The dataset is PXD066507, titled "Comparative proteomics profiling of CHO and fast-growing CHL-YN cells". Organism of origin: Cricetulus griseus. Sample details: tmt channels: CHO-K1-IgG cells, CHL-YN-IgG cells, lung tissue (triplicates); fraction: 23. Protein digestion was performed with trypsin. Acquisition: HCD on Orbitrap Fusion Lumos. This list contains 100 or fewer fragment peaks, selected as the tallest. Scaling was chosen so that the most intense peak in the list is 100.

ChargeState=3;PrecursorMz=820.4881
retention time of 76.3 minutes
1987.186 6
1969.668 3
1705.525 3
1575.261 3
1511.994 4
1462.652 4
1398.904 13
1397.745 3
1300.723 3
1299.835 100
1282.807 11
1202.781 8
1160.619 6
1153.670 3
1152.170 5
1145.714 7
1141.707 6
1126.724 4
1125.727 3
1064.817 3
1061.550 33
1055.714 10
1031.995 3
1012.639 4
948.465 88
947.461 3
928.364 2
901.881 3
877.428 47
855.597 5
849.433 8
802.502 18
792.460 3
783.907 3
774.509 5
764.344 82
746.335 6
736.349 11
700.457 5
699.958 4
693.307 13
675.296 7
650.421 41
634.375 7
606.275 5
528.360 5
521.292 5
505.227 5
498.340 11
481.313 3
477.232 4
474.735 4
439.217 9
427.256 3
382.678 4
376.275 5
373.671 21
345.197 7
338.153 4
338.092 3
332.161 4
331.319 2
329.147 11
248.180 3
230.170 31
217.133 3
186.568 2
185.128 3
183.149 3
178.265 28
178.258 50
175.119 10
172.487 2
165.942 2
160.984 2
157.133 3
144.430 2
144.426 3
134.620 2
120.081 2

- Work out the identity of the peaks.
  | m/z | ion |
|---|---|
| 175.12 | y1 +R |
| 498.34 | y4 +PLL |
| 855.60 | y5 +K[TMT6plex] |
| 1055.71 | y7 +SI |
| 528.36 | y7^2 |
| 1202.78 | y8 +F |
| 1299.84 | y9 +P |
| 650.42 | y9^2 |
| 1398.90 | y10 +V |
| 699.96 | y10^2 |
| 1511.99 | y11 +L |
| 345.20 | b1 +[TMT6plex]-D |
| 505.23 | b2 +C[Carbamidomethyl] |
| 606.28 | b3 +T |
| 693.31 | b4 +S |
| 764.34 | b5 +A |
| 877.43 | b6 +L |
| 948.47 | b7 +A |
| 1061.55 | b8 +L |
| 1160.62 | b9 +V |
| 481.31 | y4-NH3 |
| 1282.81 | y9-NH3 |
| 675.30 | b4-H2O |
| 746.34 | b5-H2O |
| 477.23 | a2 |
| 736.35 | a5 |
| 849.43 | a6 |
| 157.13 | internal-AL-CO |
| 185.13 | internal-AL |
| 332.16 | internal-PFS |
| 802.50 | internal-PFSIK[TMT6plex] |
| 120.08 | immonium F |
| 230.17 | tag ion |
| 700.46 | y10^2+i |

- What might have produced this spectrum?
  [TMT6plex]-DC[Carbamidomethyl]TSALALVPFSIK[TMT6plex]PLLR
Assignment confidence: 0.99

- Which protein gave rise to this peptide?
  Mitochondrial import receptor subunit TOM34 (Tomm34, A0A3L7HDR5), residues 73 to 90.